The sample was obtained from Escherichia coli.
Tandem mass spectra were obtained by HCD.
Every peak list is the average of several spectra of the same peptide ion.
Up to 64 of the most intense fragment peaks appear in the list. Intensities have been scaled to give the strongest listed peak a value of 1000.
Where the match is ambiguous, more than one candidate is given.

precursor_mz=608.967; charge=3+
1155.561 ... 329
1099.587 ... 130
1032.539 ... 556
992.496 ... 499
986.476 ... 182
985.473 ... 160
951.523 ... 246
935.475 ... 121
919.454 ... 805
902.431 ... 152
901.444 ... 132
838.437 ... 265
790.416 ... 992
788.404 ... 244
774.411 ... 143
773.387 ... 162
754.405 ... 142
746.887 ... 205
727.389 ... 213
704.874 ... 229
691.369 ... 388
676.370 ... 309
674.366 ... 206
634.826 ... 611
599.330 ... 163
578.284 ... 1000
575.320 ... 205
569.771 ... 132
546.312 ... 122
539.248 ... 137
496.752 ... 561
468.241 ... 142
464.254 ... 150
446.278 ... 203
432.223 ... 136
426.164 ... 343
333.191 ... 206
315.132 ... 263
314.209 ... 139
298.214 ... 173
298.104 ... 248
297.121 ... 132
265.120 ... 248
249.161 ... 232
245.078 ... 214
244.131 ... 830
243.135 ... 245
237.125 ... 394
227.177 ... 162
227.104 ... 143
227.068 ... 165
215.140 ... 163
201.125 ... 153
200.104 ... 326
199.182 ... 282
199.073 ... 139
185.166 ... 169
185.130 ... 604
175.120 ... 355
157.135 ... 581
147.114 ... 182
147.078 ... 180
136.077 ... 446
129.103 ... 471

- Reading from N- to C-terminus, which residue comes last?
  Residue: arginine (R).

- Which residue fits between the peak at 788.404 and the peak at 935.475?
  gap=147.071; residue=phenylalanine (F); residue mass=147.068

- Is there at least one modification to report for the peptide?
  No, nothing to report.

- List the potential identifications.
  EDAQLLYGFNNKQER (0.99)

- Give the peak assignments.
  y1 (175.120) | y3 (432.223) | y5 (674.366) | y6 (788.404) | y7 (935.475) | y7²⁺ (468.241) | y8 (992.496) | y8²⁺ (496.752) | y9 (1155.561) | y9²⁺ (578.284) | y10²⁺ (634.826) | y11²⁺ (691.369) | b2 (245.078) | y9-NH3²⁺ (569.771) | y12-NH3²⁺ (746.887) | b2-H2O (227.068) | b3-H2O (298.104) | b4-H2O (426.164) | b5-H2O (539.248) | internal DAQ (315.132) | Y immonium (136.077)